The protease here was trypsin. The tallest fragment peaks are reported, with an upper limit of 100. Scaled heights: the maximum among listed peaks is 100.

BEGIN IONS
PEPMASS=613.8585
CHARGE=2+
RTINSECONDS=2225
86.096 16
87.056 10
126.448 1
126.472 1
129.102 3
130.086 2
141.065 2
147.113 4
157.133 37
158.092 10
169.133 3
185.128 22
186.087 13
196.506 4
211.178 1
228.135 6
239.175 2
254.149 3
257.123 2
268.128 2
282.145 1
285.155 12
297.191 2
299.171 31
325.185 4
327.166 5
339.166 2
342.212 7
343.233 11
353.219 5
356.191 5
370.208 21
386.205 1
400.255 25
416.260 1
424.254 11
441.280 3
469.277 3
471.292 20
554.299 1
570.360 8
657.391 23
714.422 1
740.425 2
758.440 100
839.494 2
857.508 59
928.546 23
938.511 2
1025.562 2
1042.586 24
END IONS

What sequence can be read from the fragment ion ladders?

The precursor, m/z 613.8585 with charge state 2+, has neutral mass 1225.702 Da.

y fragments, read from the C-terminus, starting with one water and one proton (19.018):
y1 147.113: +128.095 = K
y3 343.233: +196.120 = maybe P + V; order not shown
y4 400.255: +57.022 = G
y5 471.292: +71.037 = A
y6 570.360: +99.068 = V
y7 657.391: +87.031 = S
y8 758.440: +101.049 = T
y9 857.508: +99.068 = V
y10 928.546: +71.038 = A
y11 1042.586: +114.040 = N
What remains between the final y ion and the whole peptide (MH+)? 184.12 = maybe A + L/I; order not shown

b ions: N-terminus first, starting mass one proton (1.007):
b2 185.128: +184.121 = maybe A + L/I; order not shown
b3 299.171: +114.043 = N
b4 370.208: +71.037 = A
b5 469.277: +99.069 = V

From these steps alone: <184.121>NAVTSVAG<196.120>K.

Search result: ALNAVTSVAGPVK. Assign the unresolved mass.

Gap 184.121 -> AL (184.121)
Gap 196.120 -> PV (196.121)
The whole peptide comes to 1225.703 Da, against 1225.702 measured.

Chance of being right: 99%
Peak identities: {"y(8)": 758.440, "y(9)": 857.508, "a(2)": 157.133, "b(3)": 299.171, "y(4)": 400.255, "y(11)": 1042.586, "y(10)": 928.546, "y(7)": 657.391, "b(2)": 185.128, "b(4)": 370.208, "y(5)": 471.292, "imm L/I": 86.096, "internal-NA": 186.087, "internal-NAV": 285.155, "y(3)": 343.233, "imm N": 87.056, "internal-NA-28": 158.092, "y(6)": 570.360, "a(4)": 342.212, "internal-LN": 228.135, "y(1)": 147.113, "internal-VAGP": 325.185, "y(1)-18": 129.102, "a(5)": 441.280, "b(5)": 469.277, "internal-GPV": 254.149, "y(11)-17": 1025.562, "y(9)-18": 839.494, "y(8)-18": 740.425, "y(1)-17": 130.086, "internal-NAVT": 386.205, "b(3)-17": 282.145}